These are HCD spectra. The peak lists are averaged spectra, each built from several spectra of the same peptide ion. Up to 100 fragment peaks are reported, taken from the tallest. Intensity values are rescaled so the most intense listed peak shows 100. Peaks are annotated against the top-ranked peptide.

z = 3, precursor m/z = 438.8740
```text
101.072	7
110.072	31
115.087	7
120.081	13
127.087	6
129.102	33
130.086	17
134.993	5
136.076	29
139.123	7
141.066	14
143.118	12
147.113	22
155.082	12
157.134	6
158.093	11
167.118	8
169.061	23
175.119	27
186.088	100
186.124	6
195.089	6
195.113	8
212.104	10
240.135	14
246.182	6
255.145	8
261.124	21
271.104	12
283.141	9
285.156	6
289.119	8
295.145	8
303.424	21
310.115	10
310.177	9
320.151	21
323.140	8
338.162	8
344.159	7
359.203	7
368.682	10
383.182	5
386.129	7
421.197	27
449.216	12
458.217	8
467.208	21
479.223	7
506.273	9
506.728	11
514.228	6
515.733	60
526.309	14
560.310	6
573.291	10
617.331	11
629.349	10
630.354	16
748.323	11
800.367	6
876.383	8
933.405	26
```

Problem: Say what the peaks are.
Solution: 271.104 -> y2 +HD, 386.129 -> y3 +D, 514.228 -> y4 +K, 748.323 -> y6 +SF, 876.383 -> y8 +GA, 933.405 -> y9 +G, 467.208 -> y9 2+, 515.733 -> y10 2+ +P, 344.159 -> y10 3+, 186.088 -> b2 +AN, 285.156 -> b3 +V, 506.728 -> y10-H2O 2+, 169.061 -> b2-NH3, 479.223 -> b6-NH3, 158.093 -> a2, 127.087 -> int. PG-CO, 155.082 -> int. PG, 212.104 -> int. PGG, 283.141 -> int. PGGA, 110.072 -> immonium H, 120.081 -> immonium F

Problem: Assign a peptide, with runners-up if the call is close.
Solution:
1) ANVPGGASFKDHD (very high)